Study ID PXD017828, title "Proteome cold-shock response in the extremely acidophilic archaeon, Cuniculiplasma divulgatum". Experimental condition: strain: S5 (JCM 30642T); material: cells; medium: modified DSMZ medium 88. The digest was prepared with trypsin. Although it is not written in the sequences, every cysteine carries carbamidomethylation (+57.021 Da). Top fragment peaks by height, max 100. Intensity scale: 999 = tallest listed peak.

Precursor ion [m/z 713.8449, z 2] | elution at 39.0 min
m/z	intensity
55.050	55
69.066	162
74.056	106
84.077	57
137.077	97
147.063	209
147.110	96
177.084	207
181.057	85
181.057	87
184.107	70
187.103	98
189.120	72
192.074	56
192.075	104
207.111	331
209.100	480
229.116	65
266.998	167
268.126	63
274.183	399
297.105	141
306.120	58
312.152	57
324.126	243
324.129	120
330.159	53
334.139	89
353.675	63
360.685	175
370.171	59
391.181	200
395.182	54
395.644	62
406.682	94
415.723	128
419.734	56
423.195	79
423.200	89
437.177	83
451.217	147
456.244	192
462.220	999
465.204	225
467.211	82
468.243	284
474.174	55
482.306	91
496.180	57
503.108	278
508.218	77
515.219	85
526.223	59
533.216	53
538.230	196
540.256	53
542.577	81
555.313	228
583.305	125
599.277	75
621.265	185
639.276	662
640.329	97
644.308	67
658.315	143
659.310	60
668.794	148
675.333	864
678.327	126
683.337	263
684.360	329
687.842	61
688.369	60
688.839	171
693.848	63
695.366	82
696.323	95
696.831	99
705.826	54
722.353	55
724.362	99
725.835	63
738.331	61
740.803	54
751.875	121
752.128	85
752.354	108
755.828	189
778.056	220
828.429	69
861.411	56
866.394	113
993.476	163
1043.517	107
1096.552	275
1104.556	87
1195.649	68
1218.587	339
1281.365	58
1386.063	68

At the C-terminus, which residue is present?
Lysine, K.

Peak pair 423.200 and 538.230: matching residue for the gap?
A residue mass of 115.027, that of aspartate (D), matches the observed gap of 115.030.

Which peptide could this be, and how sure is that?
AHDVDTINVADEK
Match confidence: 99%
Lower-ranked matches: none

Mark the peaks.
m/z 147.110: y1
m/z 391.181: y3
m/z 462.220: y4
m/z 675.333: y6
m/z 1218.587: y11
m/z 678.327: y12²⁺
m/z 209.100: b2
m/z 324.129: b3
m/z 423.200: b4
m/z 538.230: b5
m/z 639.276: b6
m/z 752.354: b7
m/z 866.394: b8
m/z 658.315: y6-NH3
m/z 306.120: b3-H2O
m/z 621.265: b6-H2O
m/z 724.362: a7

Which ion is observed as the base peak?
The signal at m/z 462.220 is annotated y4: the last 4 residues (ADEK), charge 1+.